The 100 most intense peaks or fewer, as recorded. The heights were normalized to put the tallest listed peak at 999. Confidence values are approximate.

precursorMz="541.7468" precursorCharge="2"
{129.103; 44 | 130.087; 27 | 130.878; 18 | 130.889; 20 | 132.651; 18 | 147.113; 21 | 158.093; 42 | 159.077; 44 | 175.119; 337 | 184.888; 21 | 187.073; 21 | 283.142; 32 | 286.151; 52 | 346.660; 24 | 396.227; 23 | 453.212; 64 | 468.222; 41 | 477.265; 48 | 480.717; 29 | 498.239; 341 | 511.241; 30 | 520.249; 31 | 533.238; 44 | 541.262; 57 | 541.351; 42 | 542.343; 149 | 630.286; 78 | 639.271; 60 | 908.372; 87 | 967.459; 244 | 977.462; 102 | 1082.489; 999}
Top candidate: DATRADYDR
Est. probability: 99%
Molecular formula: C43H67N15O18
Theoretical neutral mass: 1081.4789 Da
Precursor mass error: +0.2 ppm
Explained intensity: 74%
Cleavages seen: 5 of 8
Neutral mass: 1081.479 Da
Order not fixed by the main ion series: T3-R4, A5-D6, Y7-D8
Peak labels:
158.093,y1-NH3+
159.077,a2+
175.119,y1+
187.073,b2+
453.212,y3+
498.239,b5-NH3+
533.238,p-NH3++
630.286,b6+
639.271,y5+
908.372,b8+
967.459,y8+
1082.489,p+

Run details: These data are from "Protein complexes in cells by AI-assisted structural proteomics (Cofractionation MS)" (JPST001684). Sample from Bacillus subtilis subsp. subtilis str. 168. Sample details: strain: 168. The sample was digested using trypsin. Acquisition was done on Q Exactive.